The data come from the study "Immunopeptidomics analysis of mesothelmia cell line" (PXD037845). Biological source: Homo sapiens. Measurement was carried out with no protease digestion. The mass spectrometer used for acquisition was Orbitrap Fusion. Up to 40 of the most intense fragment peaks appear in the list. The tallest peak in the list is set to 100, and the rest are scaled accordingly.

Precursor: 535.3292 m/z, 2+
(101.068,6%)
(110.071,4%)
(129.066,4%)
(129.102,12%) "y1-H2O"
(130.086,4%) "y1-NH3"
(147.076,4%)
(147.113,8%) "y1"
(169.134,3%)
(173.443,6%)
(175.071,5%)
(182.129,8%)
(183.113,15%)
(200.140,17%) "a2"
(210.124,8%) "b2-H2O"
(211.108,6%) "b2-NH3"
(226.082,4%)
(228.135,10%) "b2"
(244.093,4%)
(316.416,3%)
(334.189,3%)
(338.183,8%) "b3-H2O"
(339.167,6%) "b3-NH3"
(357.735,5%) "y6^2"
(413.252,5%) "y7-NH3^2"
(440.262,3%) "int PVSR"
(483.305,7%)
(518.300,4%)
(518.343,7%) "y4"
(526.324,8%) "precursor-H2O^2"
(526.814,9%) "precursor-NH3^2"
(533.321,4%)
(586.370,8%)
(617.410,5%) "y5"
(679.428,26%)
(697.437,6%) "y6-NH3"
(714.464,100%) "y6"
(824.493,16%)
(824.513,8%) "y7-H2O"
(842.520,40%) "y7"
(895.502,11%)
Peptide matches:
* QVQPVSRKK - 0.99
Formula: C46H84N16O13
Calculated mass: 1068.6404 Da
Precursor mass error: +3.2 ppm
Intensity explained: 66%
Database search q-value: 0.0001
Precursor neutral mass: 1068.644 Da
Residues the ladder does not order: Q1-V2, S6-K8